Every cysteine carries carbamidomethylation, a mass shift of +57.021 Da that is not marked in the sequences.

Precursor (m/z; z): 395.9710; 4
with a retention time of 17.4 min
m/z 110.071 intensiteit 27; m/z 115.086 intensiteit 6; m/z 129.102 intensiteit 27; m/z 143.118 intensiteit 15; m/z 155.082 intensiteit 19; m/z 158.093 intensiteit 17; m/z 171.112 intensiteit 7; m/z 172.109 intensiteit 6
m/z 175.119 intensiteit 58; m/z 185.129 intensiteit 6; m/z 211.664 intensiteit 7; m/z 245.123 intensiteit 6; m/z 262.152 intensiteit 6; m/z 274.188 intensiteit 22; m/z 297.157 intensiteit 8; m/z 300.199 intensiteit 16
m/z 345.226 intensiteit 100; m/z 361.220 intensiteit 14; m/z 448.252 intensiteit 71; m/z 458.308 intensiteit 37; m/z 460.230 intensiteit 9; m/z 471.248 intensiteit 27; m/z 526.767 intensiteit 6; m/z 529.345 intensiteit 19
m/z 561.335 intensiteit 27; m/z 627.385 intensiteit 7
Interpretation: NRDGKPGAAGQALAVR (0.90)
Molecular formula: C65H113N25O21 | Calculated mass: 1579.8543 Da | Precursor error: +0.4 ppm | Backbone bonds with an ion: 5 of 15 | Taxon: Toxoplasma gondii | Residues the ladder does not order: N1-Q11
Fragment matches:
ion	m/z
internal AV-CO	143.118
internal PG	155.082
y1-NH3	158.093
internal AV	171.112
y1	175.119
internal AL	185.129
y2	274.188
internal PGAA	297.157
y3	345.226
y4	458.308
b11++	526.767
y5	529.345
Probably co-isolated: KKQELLSVSR [z=3] - y2 262.152, y3 361.220, y4 448.252, y5 561.335, b5 627.385

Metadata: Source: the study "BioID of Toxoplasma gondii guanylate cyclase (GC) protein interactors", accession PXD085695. The sample was prepared from Toxoplasma gondii RH. Sample conditions: strain: RH; material: tachyzoites (purified from human foreskin fibroblasts); treatment: biotin 160 µM; time: 18 h; medium: D10 medium on human foreskin fibroblasts; extract: streptavidin pull-down of biotinylated proteins, on-bead trypsin digest. Enzyme used for proteolysis: trypsin. Instrument for these spectra: Q Exactive.